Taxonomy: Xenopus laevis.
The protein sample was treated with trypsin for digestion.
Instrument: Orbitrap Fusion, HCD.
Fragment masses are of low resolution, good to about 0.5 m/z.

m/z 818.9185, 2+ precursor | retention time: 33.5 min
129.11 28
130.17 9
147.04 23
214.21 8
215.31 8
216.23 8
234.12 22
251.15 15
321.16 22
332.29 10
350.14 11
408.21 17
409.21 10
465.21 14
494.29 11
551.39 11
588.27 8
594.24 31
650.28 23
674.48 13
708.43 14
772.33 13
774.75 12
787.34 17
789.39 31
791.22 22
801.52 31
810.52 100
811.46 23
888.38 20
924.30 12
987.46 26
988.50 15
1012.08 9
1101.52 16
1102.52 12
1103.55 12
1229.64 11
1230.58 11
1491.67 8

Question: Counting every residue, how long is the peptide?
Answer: It has 14 residues.

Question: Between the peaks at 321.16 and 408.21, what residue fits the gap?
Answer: Spacing 87.05 -> serine (S), residue mass 87.03.

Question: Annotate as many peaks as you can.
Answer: 147.04 is y(1) | 234.12 is y(2) | 321.16 is y(3) | 408.21 is y(4) | 650.28 is y(6) | 674.48 is b(5) | 789.39 is b(6) | 888.38 is b(7) | 987.46 is b(8) | 494.29 is b(8)^2+ | 1101.52 is b(9) | 551.39 is b(9)^2+ | 1229.64 is b(10) | 129.11 is y(1)-H2O | 1491.67 is y(13)-NH3 | 772.33 is b(6)-NH3 | 214.21 is a(2) | 988.50 is b(8) 13C | 1102.52 is b(9) 13C

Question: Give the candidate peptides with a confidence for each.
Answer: QLRFEDVVNQSSSK - confident

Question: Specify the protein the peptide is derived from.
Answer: Nucleolysin TIAR (XELAEV_18034300mg, A0A974CE65), residues 266 to 279 (other genes whose proteins hold it: 1).

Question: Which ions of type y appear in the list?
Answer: y1, y2, y3, y4 and y6.

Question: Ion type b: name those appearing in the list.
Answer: b5, b6, b7, b8, b9 and b10.

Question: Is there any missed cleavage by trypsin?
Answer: 1 altogether: after R3.